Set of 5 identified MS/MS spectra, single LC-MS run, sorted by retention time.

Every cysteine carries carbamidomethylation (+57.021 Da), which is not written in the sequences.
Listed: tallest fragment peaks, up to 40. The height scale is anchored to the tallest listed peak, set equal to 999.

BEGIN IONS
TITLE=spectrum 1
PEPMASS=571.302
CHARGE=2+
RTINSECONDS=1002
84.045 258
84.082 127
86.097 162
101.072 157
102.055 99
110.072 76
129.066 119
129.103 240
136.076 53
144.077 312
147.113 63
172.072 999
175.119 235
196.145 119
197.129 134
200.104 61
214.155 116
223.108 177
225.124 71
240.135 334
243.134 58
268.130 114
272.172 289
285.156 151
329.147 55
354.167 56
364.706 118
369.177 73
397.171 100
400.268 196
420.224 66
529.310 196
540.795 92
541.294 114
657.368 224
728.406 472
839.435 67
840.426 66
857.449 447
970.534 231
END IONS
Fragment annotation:
175.119 y1+ +R
272.172 y2+ +P
400.268 y3+ +K
529.310 y4+ +E
657.368 y5+ +Q
728.406 y6+ +A
364.706 y6++
857.449 y7+ +E
970.534 y8+ +I
172.072 b1+ +[+43.0058]-Q
285.156 b2+ +I
839.435 y7-H2O+
840.426 y7-NH3+
420.224 y7-H2O++
268.130 b2-NH3+
397.171 b3-NH3+
144.077 a1+
200.104 internal AQ
225.124 internal IE-H2O
243.134 internal IE
329.147 internal EAQ
84.045 immonium E-H2O
84.082 immonium K-NH3
86.097 immonium L/I
101.072 immonium Q
102.055 immonium E
Assignment: [+43.0058]-QIEAQEKPR
Match confidence: 99%

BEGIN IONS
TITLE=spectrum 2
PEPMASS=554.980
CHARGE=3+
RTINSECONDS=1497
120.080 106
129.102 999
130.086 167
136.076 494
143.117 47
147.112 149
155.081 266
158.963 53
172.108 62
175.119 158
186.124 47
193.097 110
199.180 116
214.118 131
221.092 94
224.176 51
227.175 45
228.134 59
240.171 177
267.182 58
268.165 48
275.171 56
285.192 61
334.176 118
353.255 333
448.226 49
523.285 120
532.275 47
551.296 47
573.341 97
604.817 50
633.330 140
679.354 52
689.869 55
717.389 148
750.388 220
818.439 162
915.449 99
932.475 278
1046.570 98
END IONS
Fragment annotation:
147.112 y1+ +K
275.171 y3+ +GA
532.275 y5+ +QE
717.389 y7+ +GK
818.439 y8+ +T
932.475 y9+ +N
523.285 y10++ +I
604.817 y11++ +Y
633.330 y12++ +G
689.869 y13++ +L
172.108 b1+ +[+43.0058]-K
285.192 b2+ +I
129.102 y1-H2O+
130.086 y1-NH3+
915.449 y9-NH3+
267.182 b2-H2O+
268.165 b2-NH3+
750.388 b14-NH3++
186.124 internal GK
193.097 internal GY-CO
199.180 internal IL-CO
221.092 internal GY
227.175 internal IL
228.134 internal IN
334.176 internal LGY
136.076 immonium Y
Assignment: [+43.0058]-KILGYINTGKQEGAK
Match confidence: 99%

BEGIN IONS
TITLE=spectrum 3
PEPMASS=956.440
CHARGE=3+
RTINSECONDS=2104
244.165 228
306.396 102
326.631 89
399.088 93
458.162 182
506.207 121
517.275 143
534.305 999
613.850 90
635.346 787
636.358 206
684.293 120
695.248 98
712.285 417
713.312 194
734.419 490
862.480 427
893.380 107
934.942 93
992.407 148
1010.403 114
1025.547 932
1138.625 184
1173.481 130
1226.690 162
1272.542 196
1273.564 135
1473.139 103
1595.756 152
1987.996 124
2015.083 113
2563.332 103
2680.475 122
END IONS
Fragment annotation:
534.305 y4+
635.346 y5+ +T
734.419 y6+ +V
862.480 y7+ +Q
1025.547 y8+ +Y
1138.625 y9+ +I
1595.756 y13+
712.285 b6+
1010.403 b9+ +PNS
1173.481 b10+ +Y
1272.542 b11+ +V
517.275 y4-NH3+
695.248 b6-NH3+
992.407 b9-H2O+
684.293 a6+
458.162 internal NNND
Assignment: [+43.0058]-QATAHCPNSYVNNNDIYQVTPVYR
Match confidence: 90%

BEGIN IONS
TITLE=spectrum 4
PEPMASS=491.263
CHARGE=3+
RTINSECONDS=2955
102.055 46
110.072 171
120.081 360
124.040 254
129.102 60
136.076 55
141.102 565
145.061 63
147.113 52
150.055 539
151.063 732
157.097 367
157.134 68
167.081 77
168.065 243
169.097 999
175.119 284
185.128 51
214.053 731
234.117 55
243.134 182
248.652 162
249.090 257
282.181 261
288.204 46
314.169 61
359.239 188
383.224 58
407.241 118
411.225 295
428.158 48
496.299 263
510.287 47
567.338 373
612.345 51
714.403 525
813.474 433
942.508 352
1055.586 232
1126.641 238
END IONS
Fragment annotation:
175.119 y1+ +R
288.204 y2+ +L
359.239 y3+ +A
496.299 y4+ +H
248.652 y4++
567.338 y5+ +A
714.403 y6+ +F
813.474 y7+ +V
407.241 y7++
942.508 y8+ +E
1055.586 y9+ +L
1126.641 y10+ +A
612.345 y11++ +P
249.090 b2+ +TM[+15.9949]
141.102 internal PA-CO
157.134 internal AL-CO
169.097 internal PA
185.128 internal AL
243.134 internal LE
282.181 internal PAL
314.169 internal ALE
411.225 internal PALE
102.055 immonium E
110.072 immonium H
120.081 immonium F
Assignment: TM[+15.9949]PALEVFAHALR
Match confidence: 99%

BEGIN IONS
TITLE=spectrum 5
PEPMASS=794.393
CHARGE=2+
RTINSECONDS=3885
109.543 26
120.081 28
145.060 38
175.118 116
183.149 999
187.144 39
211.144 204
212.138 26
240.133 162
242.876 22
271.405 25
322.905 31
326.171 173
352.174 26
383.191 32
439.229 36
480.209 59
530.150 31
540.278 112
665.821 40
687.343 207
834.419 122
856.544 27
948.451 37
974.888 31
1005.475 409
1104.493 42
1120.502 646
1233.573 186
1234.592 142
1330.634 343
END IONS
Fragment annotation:
175.118 y1+ +R
439.229 y3+ +YT
540.278 y4+ +T
687.343 y5+ +F
834.419 y6+ +F
948.451 y7+ +N
1005.475 y8+ +G
1120.502 y9+ +D
1233.573 y10+ +I
1330.634 y11+ +P
665.821 y11++
145.060 b1+ +[+43.0058]-T
240.133 b2-H2O+
183.149 internal IP-CO
211.144 internal IP
326.171 internal PID
383.191 internal PIDG
120.081 immonium F
Assignment: [+43.0058]-TIPIDGNFFTYTR
Match confidence: 99%

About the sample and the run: Sample organism: Homo sapiens. Experimental condition: material: lung tissue; clinical group: adjacent non-tumor lung; method: label-free LC-MS/MS, Q Exactive, basic reversed-phase fractionation; fraction: bRPLC fraction 07. Proteolytic enzyme: trypsin. The spectra were recorded with HCD fragmentation.